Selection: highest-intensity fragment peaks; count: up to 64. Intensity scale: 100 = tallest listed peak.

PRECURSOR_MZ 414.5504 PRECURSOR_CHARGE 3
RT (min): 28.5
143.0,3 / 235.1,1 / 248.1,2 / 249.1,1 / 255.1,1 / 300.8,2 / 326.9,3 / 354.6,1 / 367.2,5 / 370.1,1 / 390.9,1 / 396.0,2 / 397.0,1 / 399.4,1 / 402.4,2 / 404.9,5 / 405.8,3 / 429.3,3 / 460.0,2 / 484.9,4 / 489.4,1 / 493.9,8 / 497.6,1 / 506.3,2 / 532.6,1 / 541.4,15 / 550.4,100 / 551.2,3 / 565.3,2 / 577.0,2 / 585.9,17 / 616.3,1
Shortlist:
* AALEHTLEETK | 0.99
PTMs: none; Chemical formula: C53H88N14O20; Precursor error: -0.5 ppm; Intensity explained: 76%; Bonds covered: 5 of 10; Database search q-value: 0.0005; Observed mass: 1240.629 Da; Residues the ladder does not order: H5-L7, E8-K11
Assignments:
143.0,3 (b2) / 235.1,1 (unknown) / 248.1,2 (unknown) / 249.1,1 (unknown) / 255.1,1 (unknown) / 300.8,2 (unknown) / 326.9,3 (unknown) / 354.6,1 (unknown) / 367.2,5 (unknown) / 370.1,1 (unknown) / 390.9,1 (unknown) / 396.0,2 (unknown) / 397.0,1 (unknown) / 399.4,1 (unknown) / 402.4,2 (unknown) / 404.9,5 (unknown) / 405.8,3 (unknown) / 429.3,3 (y7++) / 460.0,2 (unknown) / 484.9,4 (y8-H2O++) / 489.4,1 (unknown) / 493.9,8 (y8++) / 497.6,1 (unknown) / 506.3,2 (y4) / 532.6,1 (unknown) / 541.4,15 (y9-H2O++) / 550.4,100 (y9++) / 551.2,3 (unknown) / 565.3,2 (unknown) / 577.0,2 (unknown) / 585.9,17 (y10++) / 616.3,1 (unknown)

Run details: enzyme=trypsin. Spectra were recorded on LTQ Orbitrap Velos using CID fragmentation. Expect fragment mass errors of up to 0.5 m/z.